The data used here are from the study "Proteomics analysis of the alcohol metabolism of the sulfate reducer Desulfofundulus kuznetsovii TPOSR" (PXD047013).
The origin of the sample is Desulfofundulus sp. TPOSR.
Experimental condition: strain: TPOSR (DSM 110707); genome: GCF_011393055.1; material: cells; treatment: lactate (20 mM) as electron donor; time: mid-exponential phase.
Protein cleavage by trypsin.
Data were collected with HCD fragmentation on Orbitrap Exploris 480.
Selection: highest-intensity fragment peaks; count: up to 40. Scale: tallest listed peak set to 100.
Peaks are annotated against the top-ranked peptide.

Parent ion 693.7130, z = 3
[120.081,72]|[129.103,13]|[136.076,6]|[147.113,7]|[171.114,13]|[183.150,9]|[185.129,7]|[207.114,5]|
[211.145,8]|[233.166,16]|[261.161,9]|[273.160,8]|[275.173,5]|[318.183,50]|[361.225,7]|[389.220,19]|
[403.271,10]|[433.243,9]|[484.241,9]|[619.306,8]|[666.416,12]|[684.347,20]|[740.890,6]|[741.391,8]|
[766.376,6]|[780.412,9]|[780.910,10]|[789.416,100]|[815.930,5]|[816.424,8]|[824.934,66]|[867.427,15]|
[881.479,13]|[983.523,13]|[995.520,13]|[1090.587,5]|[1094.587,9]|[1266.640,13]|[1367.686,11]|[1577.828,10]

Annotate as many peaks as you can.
{"789.42": "y15++", "120.08": "imm. F", "824.93": "y16++", "318.18": "b3", "684.35": "y13++", "389.22": "internal GFIA", "233.17": "internal FI-CO", "867.43": "y8", "881.48": "y17++", "129.10": "y1-H2O", "171.11": "b2", "995.52": "y9", "983.52": "y19++", "1266.64": "y12", "1367.69": "y13", "780.91": "y15-H2O++ isotope", "1577.83": "y15", "183.15": "internal PL-CO", "484.24": "internal PLTGD", "780.41": "y15-H2O++", "1094.59": "y10", "433.24": "y4", "261.16": "internal FI", "816.42": "y16-NH3++", "741.39": "y14++ isotope", "211.15": "internal PL", "619.31": "y6", "185.13": "internal IA", "147.11": "y1", "766.38": "y7", "740.89": "y14++", "275.17": "y2", "815.93": "y16-H2O++"}

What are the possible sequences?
{"IGFIAPLTGDVKTFGESAQK": "almost certain, 99%"}

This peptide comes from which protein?
Amino acid/amide ABC transporter substrate-binding protein, HAAT family (SAMN02745219_00937, A0A1M6DJ32, Desulfofundulus thermosubterraneus), residues 42 to 61.

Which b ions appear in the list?
b2 and b3.

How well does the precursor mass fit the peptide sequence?
Error +5.9 ppm vs. calculated m/z 693.7089.

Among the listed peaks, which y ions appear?
y1, y2, y4, y6, y7, y8, y9, y10, y12, y13, y14, y15, y16, y17 and y19.